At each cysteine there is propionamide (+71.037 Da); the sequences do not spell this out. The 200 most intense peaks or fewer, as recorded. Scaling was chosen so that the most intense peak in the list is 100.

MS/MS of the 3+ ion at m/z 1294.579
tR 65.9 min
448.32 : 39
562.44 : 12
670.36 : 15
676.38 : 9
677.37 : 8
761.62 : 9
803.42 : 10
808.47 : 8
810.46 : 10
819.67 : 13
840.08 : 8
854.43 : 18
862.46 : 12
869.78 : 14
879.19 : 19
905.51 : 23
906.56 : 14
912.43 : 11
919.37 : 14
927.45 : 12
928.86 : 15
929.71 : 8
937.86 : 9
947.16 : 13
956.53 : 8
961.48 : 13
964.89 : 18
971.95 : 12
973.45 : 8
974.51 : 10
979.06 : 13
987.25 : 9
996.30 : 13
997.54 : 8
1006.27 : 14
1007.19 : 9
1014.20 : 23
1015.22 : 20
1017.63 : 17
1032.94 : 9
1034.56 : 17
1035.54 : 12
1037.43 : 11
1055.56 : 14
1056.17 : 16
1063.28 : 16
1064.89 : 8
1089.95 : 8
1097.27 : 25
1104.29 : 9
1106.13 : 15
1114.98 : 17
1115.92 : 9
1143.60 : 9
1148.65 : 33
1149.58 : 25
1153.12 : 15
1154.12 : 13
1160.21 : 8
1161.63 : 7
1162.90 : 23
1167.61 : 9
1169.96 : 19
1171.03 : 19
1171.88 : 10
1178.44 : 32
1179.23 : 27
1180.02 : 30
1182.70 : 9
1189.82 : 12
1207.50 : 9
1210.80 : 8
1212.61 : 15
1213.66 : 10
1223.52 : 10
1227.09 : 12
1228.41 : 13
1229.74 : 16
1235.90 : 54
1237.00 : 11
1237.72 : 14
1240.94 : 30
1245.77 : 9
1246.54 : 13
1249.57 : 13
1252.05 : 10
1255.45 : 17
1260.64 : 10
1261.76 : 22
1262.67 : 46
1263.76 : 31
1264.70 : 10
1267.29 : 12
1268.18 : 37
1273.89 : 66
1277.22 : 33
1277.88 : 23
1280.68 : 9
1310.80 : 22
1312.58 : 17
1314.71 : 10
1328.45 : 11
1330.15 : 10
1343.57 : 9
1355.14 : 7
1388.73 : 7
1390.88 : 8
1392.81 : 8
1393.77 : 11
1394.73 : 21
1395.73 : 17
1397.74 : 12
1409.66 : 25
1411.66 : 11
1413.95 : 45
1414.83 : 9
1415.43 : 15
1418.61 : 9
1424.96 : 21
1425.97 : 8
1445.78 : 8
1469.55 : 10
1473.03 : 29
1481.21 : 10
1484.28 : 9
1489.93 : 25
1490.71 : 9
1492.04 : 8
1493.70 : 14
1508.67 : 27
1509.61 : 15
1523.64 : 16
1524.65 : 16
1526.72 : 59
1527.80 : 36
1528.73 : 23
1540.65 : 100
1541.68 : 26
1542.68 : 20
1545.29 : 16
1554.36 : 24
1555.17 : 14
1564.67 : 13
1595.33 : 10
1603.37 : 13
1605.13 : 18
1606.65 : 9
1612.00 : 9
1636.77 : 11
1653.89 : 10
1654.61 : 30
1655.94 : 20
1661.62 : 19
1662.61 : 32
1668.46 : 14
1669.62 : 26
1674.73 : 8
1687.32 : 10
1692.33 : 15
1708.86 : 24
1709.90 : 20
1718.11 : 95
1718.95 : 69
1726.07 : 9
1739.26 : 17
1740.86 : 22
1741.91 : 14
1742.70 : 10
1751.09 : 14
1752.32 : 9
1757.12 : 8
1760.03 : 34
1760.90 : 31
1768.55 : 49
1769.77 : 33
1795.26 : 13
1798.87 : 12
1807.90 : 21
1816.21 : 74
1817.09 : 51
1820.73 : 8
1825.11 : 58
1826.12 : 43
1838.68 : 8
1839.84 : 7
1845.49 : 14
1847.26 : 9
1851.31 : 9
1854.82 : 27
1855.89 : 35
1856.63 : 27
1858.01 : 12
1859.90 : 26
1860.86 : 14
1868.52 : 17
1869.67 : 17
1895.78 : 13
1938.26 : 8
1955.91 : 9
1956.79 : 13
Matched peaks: 448.32 y4; 676.38 y6; 905.51 y8; 1034.56 y9; 1148.65 y10; 1262.67 y11; 1409.66 y12; 1540.65 y13; 1653.89 y14; 1740.86 y15; 1855.89 y16; 1178.44 y21^2; 1415.43 y25^2; 1473.03 y26^2; 1554.36 y27^2; 1669.62 y29^2; 1312.58 b11; 1526.72 b13; 1854.82 b16; 1955.91 b17; 1014.20 b18^2; 1310.80 b23^2; 1424.96 b25^2; 1718.11 b30^2; 1768.55 b31^2; 1825.11 b32^2; 1868.52 b33^2; 1392.81 y12-17; 1636.77 b14-18 or y14-17; 906.56 y8 isotope; 1035.54 y9 isotope; 1149.58 y10 isotope; 1263.76 y11 isotope; 1527.80 b13 isotope; 1541.68 y13 isotope; 1741.91 y15 isotope; 1956.79 b17 isotope
Sequence: DVSENTEYDKMTIQTVTADSIMM[Oxidation]NNEDNDITLSK, 90%; DVSENTEYDKMTIQTVTADSIM[Oxidation]MNNEDNDITLSK, 10%
The site of the modification is ambiguous.
Molecular formula: C158H257N41O66S3; Calculated monoisotopic mass: 3880.7176 Da; Share of listed intensity explained: 29%; Cleavages seen: 22 of 33; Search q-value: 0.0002; Neutral mass: 3880.715 Da

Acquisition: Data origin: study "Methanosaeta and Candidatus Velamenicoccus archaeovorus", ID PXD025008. Digestion protease: trypsin. Setup: LTQ Orbitrap Velos, CID. Expect fragment mass errors of up to 0.5 m/z.